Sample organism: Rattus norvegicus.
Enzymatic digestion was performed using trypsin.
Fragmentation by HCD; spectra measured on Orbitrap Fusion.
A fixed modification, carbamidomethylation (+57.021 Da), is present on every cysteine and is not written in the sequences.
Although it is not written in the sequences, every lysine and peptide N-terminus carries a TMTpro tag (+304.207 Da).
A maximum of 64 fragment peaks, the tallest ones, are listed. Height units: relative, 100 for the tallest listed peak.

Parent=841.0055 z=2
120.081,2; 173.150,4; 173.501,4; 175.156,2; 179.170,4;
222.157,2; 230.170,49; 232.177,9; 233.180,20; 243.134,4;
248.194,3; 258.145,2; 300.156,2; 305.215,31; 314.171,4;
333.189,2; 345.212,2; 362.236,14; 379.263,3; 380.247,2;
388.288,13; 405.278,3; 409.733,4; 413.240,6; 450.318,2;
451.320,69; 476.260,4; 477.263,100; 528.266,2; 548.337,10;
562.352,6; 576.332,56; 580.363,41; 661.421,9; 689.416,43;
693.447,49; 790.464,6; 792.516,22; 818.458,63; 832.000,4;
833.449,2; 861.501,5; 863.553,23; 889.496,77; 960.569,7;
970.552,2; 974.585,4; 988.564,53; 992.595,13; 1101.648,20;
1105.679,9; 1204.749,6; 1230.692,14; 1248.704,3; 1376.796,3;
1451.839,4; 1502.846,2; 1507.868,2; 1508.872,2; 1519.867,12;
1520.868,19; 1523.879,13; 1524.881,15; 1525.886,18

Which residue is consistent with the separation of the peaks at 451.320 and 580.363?
Observed 129.043, residue mass 129.043, matched to glutamate (E).

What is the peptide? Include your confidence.
1. GDVLEAVLEK, very strong

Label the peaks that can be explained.
ion	m/z
y1	451.320
y2	580.363
y3	693.447
y4	792.516
y5	863.553
y6	992.595
y7	1105.679
y8	1204.749
b1	362.236
b2	477.263
b3	576.332
b4	689.416
b5	818.458
b6	889.496
b7	988.564
b8	1101.648
b9	1230.692
y2-H2O	562.352
y6-H2O	974.585
b7-H2O	970.552
a3	548.337
a4	661.421
a5	790.464
a6	861.501
a7	960.569
precursor-H2O++	832.000
internal LE	243.134
internal EAV	300.156
internal LEA	314.171
internal VLEA	413.240
intact tag	305.215